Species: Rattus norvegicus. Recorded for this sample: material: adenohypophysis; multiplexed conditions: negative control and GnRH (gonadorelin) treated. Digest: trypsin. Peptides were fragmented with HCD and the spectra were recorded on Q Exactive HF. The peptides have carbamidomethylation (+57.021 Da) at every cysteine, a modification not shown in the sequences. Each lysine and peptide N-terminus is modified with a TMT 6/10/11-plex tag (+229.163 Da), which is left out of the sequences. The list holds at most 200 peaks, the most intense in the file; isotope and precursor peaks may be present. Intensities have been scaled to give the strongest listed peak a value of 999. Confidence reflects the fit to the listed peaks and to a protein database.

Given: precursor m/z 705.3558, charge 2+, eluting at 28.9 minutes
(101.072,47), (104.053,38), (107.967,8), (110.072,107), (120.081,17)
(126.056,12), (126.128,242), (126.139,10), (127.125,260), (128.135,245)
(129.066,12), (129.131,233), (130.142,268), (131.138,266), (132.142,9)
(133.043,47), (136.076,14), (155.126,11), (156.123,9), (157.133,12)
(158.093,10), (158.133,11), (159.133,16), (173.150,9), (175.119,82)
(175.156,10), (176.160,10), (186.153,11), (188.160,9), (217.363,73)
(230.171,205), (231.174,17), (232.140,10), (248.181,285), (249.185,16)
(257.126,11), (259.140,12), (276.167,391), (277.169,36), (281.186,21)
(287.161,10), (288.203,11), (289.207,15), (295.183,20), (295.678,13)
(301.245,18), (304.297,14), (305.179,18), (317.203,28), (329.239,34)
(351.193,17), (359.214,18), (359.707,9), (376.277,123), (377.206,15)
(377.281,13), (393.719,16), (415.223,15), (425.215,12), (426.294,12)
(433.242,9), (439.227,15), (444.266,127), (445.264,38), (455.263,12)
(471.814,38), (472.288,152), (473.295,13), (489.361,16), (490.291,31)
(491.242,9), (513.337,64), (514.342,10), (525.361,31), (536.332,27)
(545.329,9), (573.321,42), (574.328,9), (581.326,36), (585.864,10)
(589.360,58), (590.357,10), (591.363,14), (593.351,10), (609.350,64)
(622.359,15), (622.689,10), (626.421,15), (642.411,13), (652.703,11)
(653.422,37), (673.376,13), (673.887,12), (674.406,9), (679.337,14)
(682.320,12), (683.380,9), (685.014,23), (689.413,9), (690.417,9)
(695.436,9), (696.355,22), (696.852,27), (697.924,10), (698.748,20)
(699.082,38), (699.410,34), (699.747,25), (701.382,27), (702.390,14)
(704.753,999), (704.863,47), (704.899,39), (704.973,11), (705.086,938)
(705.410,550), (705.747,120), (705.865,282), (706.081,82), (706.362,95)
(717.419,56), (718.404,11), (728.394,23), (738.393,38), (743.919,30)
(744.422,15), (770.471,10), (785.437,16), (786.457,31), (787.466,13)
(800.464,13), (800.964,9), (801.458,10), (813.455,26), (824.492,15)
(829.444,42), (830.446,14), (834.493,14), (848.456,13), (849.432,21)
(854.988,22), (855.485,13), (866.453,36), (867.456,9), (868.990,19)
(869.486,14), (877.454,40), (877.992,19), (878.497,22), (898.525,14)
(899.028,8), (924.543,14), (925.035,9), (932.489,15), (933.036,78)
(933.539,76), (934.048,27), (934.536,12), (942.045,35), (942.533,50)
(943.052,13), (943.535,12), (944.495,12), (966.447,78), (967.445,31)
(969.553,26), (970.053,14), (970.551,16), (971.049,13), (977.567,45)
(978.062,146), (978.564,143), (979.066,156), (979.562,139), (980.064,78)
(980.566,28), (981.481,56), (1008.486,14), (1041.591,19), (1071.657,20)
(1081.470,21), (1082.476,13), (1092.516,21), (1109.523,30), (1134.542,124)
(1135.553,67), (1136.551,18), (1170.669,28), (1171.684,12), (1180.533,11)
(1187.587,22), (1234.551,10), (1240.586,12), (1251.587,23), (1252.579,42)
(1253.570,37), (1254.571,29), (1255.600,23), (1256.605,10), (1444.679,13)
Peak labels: 175.119 (y1) | 276.167 (y2) | 682.320 (y6) | 966.447 (y8) | 1081.470 (y9) | 329.239 (b1) | 444.266 (b2) | 581.326 (b3) | 728.394 (b4) | 932.489 (b6) | 1134.542 (b8) | 158.093 (y1-NH3) | 259.140 (y2-NH3) | 301.245 (a1) | 696.355 (precursor-H2O++) | 110.072 (immonium H) | 120.081 (immonium F) | 230.171 (whole tag) | 126.128 (reporter ion) | 127.125 (reporter ion) | 128.135 (reporter ion) | 129.131 (reporter ion) | 130.142 (reporter ion) | 131.138 (reporter ion) | 132.142 (reporter ion 13C) | 231.174 (whole tag 13C) | 277.169 (y2 13C) | 696.852 (precursor-H2O++ 13C) | 967.445 (y8 13C) | 1082.476 (y9 13C) | 1135.553 (b8 13C) | 1136.551 (b8 13C2)
Likeliest peptide: VDHFGFSDTR
Conf.: high
Chemical formula: C60[13C]4H93N16[15N]O19
Calculated monoisotopic mass: 1408.6938 Da
Share of listed intensity explained: 29%
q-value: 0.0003
Observed mass: 1408.697 Da
Stretches of unproven order: G5-F6, S7-D8